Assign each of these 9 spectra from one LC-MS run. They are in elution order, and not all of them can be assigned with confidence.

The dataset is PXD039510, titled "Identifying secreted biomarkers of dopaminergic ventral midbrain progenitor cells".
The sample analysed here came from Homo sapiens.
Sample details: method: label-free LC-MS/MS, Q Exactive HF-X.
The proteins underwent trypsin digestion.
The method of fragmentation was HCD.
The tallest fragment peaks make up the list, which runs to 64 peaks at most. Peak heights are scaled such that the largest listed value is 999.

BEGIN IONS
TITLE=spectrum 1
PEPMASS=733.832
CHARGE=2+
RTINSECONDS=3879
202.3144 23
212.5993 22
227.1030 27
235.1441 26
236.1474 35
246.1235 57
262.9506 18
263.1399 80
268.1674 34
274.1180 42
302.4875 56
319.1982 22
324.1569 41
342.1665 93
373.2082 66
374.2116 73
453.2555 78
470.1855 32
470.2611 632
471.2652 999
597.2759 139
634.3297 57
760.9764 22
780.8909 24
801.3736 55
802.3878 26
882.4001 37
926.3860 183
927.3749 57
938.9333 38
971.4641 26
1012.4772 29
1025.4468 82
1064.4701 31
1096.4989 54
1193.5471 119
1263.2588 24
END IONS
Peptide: SWPAVGNC(cys)SSALR
Probability: 35%
Measured neutral mass: 1465.649 Da
Identified fragments:
* 926.39 = y(8)
* 1025.45 = y(9) +V
* 1096.50 = y(10) +A
* 1193.55 = y(11) +P
* 597.28 = y(11)^2+
* 274.12 = b(2) +SW
* 246.12 = a(2)

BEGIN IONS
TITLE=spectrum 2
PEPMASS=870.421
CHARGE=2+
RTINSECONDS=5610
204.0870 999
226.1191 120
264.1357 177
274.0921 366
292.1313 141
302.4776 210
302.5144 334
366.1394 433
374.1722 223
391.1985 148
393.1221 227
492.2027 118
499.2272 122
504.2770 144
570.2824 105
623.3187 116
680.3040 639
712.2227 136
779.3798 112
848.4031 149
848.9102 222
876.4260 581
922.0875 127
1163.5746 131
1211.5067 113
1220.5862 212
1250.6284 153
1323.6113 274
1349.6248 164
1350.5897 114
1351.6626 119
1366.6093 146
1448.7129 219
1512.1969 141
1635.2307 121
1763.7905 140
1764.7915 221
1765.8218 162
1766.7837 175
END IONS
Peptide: QYVEGSSIPVPTHYY
Probability: 99%
Backbone bonds with an ion: 7 of 14; Measured neutral mass: 1738.827 Da
Identified fragments:
* 680.30 = y(5)
* 779.38 = y(6) +V
* 876.43 = y(7) +P
* 1163.57 = y(10) +SSI
* 1220.59 = y(11) +G
* 1349.62 = y(12) +E
* 1448.71 = y(13) +V
* 292.13 = b(2) +QY
* 391.20 = b(3) +V
* 374.17 = b(3)-NH3
* 264.14 = a(2)
* 499.23 = int(PTHY)

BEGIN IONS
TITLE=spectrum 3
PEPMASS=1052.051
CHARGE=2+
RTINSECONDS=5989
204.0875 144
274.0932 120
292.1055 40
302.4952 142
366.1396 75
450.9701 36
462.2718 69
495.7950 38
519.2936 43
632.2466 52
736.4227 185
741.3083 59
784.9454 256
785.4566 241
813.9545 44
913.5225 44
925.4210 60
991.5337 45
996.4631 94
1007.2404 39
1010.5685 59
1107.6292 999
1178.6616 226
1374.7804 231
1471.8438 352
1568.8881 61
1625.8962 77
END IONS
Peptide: LAAC(cys)GPPPVAPPAAVAAVAGGAR
Probability: 35%
Measured neutral mass: 2102.087 Da
Identified fragments:
* 913.52 = y(11)
* 1010.57 = y(12) +P
* 1107.63 = y(13) +P
* 1178.66 = y(14) +A
* 1374.78 = y(16) +PV
* 1471.84 = y(17) +P
* 736.42 = y(17)^2+
* 1568.89 = y(18) +P
* 784.95 = y(18)^2+
* 1625.90 = y(19) +G
* 632.25 = b(6)
* 925.42 = b(9) +PPV
* 996.46 = b(10) +A
* 462.27 = int(PPPVA)

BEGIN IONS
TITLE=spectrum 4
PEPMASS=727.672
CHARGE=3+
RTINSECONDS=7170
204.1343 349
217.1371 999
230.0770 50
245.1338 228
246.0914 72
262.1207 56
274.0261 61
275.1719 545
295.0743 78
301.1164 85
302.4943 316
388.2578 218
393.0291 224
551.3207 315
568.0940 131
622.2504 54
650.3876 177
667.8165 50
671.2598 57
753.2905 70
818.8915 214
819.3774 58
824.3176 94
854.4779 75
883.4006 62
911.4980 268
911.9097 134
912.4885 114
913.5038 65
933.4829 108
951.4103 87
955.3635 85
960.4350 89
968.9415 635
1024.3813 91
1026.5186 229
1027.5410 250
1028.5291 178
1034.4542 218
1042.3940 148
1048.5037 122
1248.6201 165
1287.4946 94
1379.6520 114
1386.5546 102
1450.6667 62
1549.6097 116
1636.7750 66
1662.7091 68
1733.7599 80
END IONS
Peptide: IMNGEADAMSLDGGFVYIAGK with a sodium ion in place of a proton (+21.982 Da) (unlocalised)
Probability: 90%
Measured neutral mass: 2179.994 Da
Identified fragments:
* 204.13 = y(2) +GK
* 275.17 = y(3) +A
* 388.26 = y(4) +I
* 551.32 = y(5) +Y
* 650.39 = y(6) +V
* 854.48 = y(8) +GF
* 911.50 = y(9) +G
* 1026.52 = y(10) +D
* 1636.78 = y(16)
* 818.89 = y(16)^2+
* 883.40 = y(17)^2+ +E
* 911.91 = y(18)^2+ +G
* 968.94 = y(19)^2+ +N
* 1034.45 = y(20)^2+ +M
* 245.13 = b(2) +IM
* 753.29 = b(7)
* 824.32 = b(8) +A
* 955.36 = b(9) +M
* 1042.39 = b(10) +S
* 960.44 = y(19)-NH3^2+
* 1024.38 = b(10)-H2O
* 217.14 = a(2)
* 230.08 = int(DGG)
* 246.09 = int(MN)
* 262.12 = int(GGF)
* 301.12 = int(NGE)

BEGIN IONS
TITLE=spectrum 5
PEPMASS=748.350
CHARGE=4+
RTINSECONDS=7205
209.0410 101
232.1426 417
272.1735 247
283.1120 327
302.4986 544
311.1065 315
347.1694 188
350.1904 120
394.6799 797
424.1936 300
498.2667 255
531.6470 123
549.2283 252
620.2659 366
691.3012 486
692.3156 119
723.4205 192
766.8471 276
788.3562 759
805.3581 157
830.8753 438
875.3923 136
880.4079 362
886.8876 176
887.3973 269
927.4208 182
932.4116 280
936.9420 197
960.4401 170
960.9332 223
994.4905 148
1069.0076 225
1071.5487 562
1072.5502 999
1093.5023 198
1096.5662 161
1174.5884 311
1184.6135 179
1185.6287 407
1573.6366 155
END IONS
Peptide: FSSHVGGTLGQFYQEVLWGSPAASDDGR and a sodium ion in place of a proton (+21.982 Da), position not fixed by the fragments
Probability: 90%
Measured neutral mass: 2989.371 Da
Identified fragments:
* 232.14 = y(2) +GR
* 347.17 = y(3) +D
* 549.23 = y(5) +SD
* 620.27 = y(6) +A
* 691.30 = y(7) +A
* 788.36 = y(8) +P
* 394.68 = y(8)^2+
* 875.39 = y(9) +S
* 932.41 = y(10) +G
* 805.36 = y(15)^2+
* 886.89 = y(16)^2+ +Y
* 960.44 = y(17)^2+ +F
* 830.88 = b(15)^2+
* 880.41 = b(16)^2+ +V
* 936.94 = b(17)^2+ +L
* 1093.50 = b(20)-NH3^2+
* 887.40 = y(16)^2+ iso1
* 960.93 = y(17)^2+ iso1

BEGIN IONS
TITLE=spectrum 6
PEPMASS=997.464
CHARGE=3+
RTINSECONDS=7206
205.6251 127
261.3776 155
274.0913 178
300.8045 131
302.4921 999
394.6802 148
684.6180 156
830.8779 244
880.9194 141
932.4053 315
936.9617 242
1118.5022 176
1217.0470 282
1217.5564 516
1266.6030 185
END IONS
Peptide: FSSHVGGTLGQFYQEVLWGSPAASDDGR with a sodium ion in place of a proton (+21.982 Da) (unlocalised)
Probability: 40%
Measured neutral mass: 2989.370 Da
Identified fragments:
* 394.68 = y(8)^2+
* 932.41 = y(10) +GS
* 1118.50 = y(11) +W
* 1217.05 = y(23)^2+
* 1266.60 = y(24)^2+ +V
* 830.88 = b(15)^2+
* 936.96 = b(17)^2+ +VL
* 1217.56 = y(23)^2+ iso1

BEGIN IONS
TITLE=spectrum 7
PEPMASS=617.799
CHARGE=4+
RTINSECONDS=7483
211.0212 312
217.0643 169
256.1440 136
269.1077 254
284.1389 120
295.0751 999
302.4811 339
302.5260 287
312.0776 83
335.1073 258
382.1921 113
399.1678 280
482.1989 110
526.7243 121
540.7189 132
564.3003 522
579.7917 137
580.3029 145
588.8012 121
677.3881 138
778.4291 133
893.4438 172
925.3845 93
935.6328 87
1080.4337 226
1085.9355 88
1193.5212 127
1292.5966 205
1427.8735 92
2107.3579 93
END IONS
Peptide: MHITLC(cys)DFIVPWDTLSTTQK
Probability: 35%
Measured neutral mass: 2467.167 Da
Identified fragments:
* 564.30 = y(5)
* 677.39 = y(6) +L
* 778.43 = y(7) +T
* 588.80 = y(10)^2+ +PWD
* 269.11 = b(2) +MH
* 382.19 = b(3) +I
* 1080.43 = b(8)
* 540.72 = b(8)^2+
* 1193.52 = b(9) +I
* 1292.60 = b(10) +V
* 579.79 = y(10)-H2O^2+
* 399.17 = int(PWD)

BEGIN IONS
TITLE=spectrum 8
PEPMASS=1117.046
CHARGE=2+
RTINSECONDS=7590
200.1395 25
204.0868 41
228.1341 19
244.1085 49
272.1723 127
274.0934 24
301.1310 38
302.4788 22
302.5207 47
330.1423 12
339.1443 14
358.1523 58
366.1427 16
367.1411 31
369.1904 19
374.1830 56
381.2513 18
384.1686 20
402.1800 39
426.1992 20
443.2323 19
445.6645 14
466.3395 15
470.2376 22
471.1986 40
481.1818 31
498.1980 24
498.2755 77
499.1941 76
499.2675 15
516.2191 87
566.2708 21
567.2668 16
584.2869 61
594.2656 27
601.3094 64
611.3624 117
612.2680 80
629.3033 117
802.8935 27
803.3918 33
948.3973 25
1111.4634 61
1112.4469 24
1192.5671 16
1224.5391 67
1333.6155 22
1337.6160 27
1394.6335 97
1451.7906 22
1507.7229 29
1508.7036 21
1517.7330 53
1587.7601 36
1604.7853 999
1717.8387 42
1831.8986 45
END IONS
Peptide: SAGWNIPIGLLYC(cys)DLPEPR
Probability: 85%
Backbone bonds with an ion: 12 of 18; Measured neutral mass: 2232.077 Da
Identified fragments:
* 272.17 = y(2) +PR
* 498.28 = y(4) +PE
* 611.36 = y(5) +L
* 948.40 = y(7) +C(cys)D
* 1111.46 = y(8) +Y
* 1224.54 = y(9) +L
* 1337.62 = y(10) +L
* 1394.63 = y(11) +G
* 1604.79 = y(13) +PI
* 802.89 = y(13)^2+
* 1717.84 = y(14) +I
* 1831.90 = y(15) +N
* 402.18 = b(4)
* 516.22 = b(5) +N
* 629.30 = b(6) +I
* 1507.72 = b(13)
* 1587.76 = y(13)-NH3
* 384.17 = b(4)-H2O
* 499.19 = b(5)-NH3
* 612.27 = b(6)-NH3
* 374.18 = a(4)
* 601.31 = a(6)
* 200.14 = int(NI-CO)
* 228.13 = int(NI)
* 244.11 = int(GW)
* 301.13 = int(WN)
* 358.15 = int(GWN)
* 381.25 = int(IPIG)
* 803.39 = y(13)^2+ iso1

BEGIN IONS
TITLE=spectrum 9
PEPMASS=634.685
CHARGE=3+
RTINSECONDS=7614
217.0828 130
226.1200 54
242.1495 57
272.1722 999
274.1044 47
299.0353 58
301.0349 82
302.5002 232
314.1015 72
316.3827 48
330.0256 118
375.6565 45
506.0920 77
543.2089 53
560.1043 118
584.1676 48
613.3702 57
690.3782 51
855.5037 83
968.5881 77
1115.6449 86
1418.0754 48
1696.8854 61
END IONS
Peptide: DTDTGALLFIGK(cam)ILDPR
Probability: 40%
Measured neutral mass: 1901.033 Da
Identified fragments:
* 272.17 = y(2) +PR
* 613.37 = y(5) +ILD
* 855.50 = y(7) +GK(cam)
* 968.59 = y(8) +I
* 1115.64 = y(9) +F
* 217.08 = b(2) +DT
* 314.10 = b(3)-H2O
* 543.21 = b(6)-H2O
* 242.15 = int(GAL)
* 274.10 = int(DTG)